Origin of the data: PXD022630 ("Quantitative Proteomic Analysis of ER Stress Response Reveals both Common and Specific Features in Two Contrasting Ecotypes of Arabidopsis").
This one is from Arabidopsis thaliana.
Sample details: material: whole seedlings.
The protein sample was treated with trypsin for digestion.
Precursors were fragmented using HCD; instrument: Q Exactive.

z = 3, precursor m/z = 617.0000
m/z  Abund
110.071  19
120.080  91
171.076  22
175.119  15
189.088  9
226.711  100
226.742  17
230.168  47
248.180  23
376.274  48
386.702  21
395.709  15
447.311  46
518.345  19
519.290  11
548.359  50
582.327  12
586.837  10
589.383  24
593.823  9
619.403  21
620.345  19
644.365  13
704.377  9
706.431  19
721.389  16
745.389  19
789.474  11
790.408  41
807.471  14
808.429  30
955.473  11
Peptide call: [TMT6plex]-TSTTTSFSTSATAK[TMT6plex] (confident)
PTMs: a TMT 6/10/11-plex tag on the N-terminus and a TMT 6/10/11-plex tag on K14 | Chemical formula: C73[13C]8H135N17[15N]2O29 | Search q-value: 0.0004 | Order not fixed by the main ion series: T1-T3
Fragment assignments:
  120.080 Imm-F
  171.076 int ST-H2O
  189.088 int ST
  230.168 intact tag
  376.274 y1
  447.311 y2
  519.290 b3
  548.359 y3
  619.403 y4
  620.345 b4
  706.431 y5
  721.389 b5
  789.474 y6-H2O
  790.408 b6-H2O
  807.471 y6
  808.429 b6
  955.473 b7